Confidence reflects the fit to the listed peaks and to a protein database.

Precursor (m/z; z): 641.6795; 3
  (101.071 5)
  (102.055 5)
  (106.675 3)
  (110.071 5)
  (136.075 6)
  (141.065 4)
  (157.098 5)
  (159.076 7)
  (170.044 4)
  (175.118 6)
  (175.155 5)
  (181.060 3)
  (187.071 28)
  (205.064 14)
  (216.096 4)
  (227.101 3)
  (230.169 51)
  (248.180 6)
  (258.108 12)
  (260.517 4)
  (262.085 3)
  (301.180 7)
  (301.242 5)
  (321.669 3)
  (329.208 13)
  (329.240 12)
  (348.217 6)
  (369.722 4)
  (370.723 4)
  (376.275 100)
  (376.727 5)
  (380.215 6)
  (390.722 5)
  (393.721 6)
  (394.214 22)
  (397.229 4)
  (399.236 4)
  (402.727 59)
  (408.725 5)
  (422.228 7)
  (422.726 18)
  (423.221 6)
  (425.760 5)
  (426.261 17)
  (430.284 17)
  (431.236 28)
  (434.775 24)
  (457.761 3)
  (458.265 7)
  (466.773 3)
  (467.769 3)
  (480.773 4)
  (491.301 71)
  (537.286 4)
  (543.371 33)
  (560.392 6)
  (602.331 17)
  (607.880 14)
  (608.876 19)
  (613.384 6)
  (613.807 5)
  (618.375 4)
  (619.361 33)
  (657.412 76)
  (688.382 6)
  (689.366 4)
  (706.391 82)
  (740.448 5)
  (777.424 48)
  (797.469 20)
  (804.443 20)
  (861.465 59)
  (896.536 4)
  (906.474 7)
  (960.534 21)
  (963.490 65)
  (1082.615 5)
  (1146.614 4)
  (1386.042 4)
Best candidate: [+229.1629]-VTLNM[+15.9949]GVGEASQDK[+229.1629] (confidence 0.99)
Modifications: a TMT 6/10/11-plex tag on the N-terminus, oxidation on M5 and a TMT 6/10/11-plex tag on K14; Formula: C75[13C]8H141N19[15N]2O28S; Calculated monoisotopic mass: 1922.0185 Da; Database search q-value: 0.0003; Precursor neutral mass: 1922.017 Da; Order not shown by the fragments: none
Matched peaks:
101.071	Q immonium
102.055	E immonium
141.065	internal AS-H2O
157.098	internal GV
159.076	internal AS
187.071	internal GE
205.064	internal M[+15.9949]G
216.096	internal SQ
230.169	cleaved tag
258.108	internal GEA
262.085	internal NM[+15.9949]
301.180	y3-H2O(2+)
301.242	a1
329.240	b1
376.275	y1
380.215	y5-H2O(2+)
430.284	b2
491.301	y2
543.371	b3
602.331	y3-NH3
619.361	y3
657.412	b4
688.382	y4-H2O
689.366	y4-NH3
706.391	y4
740.448	b5-CH4SO
777.424	y5
797.469	b6-CH4SO
804.443	b5
861.465	b6
896.536	b7-CH4SO
906.474	y6
960.534	b7
963.490	y7
1146.614	b9

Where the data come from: The sample was prepared from Qipengyuania flava. The digest was prepared with trypsin. The instrument in this experiment was Q Exactive Plus; ions were fragmented by HCD.